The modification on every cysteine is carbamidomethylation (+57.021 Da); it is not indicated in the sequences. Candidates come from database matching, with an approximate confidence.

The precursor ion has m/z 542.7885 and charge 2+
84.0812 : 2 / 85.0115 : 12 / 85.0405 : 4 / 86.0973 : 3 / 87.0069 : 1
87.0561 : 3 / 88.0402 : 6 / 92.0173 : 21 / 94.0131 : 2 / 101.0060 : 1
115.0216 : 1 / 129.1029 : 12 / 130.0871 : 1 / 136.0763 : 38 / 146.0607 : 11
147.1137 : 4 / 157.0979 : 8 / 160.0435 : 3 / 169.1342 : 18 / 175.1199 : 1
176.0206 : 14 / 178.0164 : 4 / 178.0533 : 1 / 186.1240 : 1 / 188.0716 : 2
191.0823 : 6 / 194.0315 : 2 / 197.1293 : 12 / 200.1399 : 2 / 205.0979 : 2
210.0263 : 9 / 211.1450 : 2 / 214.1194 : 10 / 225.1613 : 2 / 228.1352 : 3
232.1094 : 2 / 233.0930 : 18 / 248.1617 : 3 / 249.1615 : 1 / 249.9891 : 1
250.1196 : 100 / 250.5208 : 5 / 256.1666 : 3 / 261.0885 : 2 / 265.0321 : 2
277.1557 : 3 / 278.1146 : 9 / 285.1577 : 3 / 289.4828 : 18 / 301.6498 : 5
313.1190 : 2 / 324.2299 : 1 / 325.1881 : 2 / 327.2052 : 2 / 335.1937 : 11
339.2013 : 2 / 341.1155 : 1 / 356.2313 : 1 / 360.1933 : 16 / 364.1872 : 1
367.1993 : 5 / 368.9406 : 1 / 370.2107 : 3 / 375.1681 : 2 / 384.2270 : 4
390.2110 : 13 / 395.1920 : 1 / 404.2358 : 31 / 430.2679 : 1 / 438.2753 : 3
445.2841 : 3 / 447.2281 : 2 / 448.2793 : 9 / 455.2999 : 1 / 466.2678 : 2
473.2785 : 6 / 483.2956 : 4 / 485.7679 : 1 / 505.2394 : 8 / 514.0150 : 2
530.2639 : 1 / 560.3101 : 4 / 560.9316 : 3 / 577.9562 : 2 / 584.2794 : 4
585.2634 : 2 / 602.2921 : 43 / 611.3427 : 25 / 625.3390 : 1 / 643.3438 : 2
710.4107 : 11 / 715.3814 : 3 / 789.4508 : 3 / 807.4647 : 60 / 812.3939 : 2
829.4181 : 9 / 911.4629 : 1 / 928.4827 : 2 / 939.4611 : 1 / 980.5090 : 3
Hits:
#1 NYPVYLSTK [0.99]
Mods: none; Precursor mass error: +2.2 ppm; Backbone bonds with an ion: 8 of 8; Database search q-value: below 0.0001; Measured neutral mass: 1083.562 Da; Order not fixed by the main ion series: none
What each peak is: imm K-NH3 (84.0812), imm L/I (86.0973), a1+ (87.0561), y1-H2O+ (129.1029), y1-NH3+ (130.0871), imm Y (136.0763), y1+ (147.1137), PV-CO internal (169.1342), PV internal (197.1293), y2+ (248.1617), YL-CO internal (249.1615), a2+ (250.1196), b2-NH3+ (261.0885), YL internal (277.1557), b2+ (278.1146), y3+ (335.1937), YPV internal (360.1933), YLS internal (364.1872), b3+ (375.1681), y7++ (404.2358), y4-H2O+ (430.2679), y4+ (448.2793), PVYL internal (473.2785), y8++ (485.7679), PVYLS internal (560.3101), y5+ (611.3427), y6+ (710.4107), y7-H2O+ (789.4508), y7+ (807.4647)

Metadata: The protein sample was treated with trypsin for digestion. Instrument for these spectra: Q Exactive.